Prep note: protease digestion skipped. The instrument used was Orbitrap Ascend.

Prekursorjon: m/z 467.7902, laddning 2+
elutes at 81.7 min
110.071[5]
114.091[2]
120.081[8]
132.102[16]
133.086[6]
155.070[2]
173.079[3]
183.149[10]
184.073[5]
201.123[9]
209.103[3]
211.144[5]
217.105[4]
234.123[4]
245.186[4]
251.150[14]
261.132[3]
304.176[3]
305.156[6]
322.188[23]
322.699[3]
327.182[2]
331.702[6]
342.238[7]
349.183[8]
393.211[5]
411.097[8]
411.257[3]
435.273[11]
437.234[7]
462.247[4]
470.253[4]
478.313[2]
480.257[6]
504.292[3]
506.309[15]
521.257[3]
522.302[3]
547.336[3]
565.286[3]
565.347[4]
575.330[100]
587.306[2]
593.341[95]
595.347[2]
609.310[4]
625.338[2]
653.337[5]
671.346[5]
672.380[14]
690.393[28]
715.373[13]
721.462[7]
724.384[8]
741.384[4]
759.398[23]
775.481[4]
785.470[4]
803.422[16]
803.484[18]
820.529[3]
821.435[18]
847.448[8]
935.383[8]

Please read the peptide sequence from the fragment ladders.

The precursor has m/z 467.7902 and charge 2+, which gives a neutral mass of 933.566 Da.

Reading the y ions from the C-terminus, with water plus a proton (19.018) as the start:
y1 132.102: +113.084 = L/I
y2 245.186: +113.084 = L/I
y3 342.238: +97.052 = P
What remains between the final y ion and the whole peptide (MH+)? 592.34 = an open gap

b ladder from the N-terminus, baseline proton = 1.007:
b2 251.150: +250.143 = a gap (could be H + L/I, in either order)
b3 322.188: +71.038 = A
b4 435.273: +113.085 = L/I
b5 506.309: +71.036 = A
b6 593.341: +87.032 = S
b7 690.393: +97.052 = P
b8 803.484: +113.091 = L/I
End of the b ladder to MH+ - H2O: 113.08 = L/I

That gives {250.143}ALASPLL; these steps do not settle the rest. Read L as L or I.

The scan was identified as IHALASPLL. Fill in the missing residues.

250.143: IH, 250.143 by calculation
The whole peptide comes to 933.565 Da, against 933.566 measured.

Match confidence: 99%
Fragment annotation: 110.071 is imm(H) | 114.091 is y1-H2O | 132.102 is y1 | 183.149 is int(PL-CO) | 209.103 is int(HA) | 211.144 is int(PL) | 245.186 is y2 | 251.150 is b2 | 304.176 is b3-H2O | 322.188 is b3 | 342.238 is y3 | 411.257 is y4-H2O | 435.273 is b4 | 478.313 is a5 | 506.309 is b5 | 565.347 is a6 | 575.330 is b6-H2O | 593.341 is b6 | 672.380 is b7-H2O | 690.393 is b7 | 775.481 is a8 | 785.470 is b8-H2O | 803.484 is b8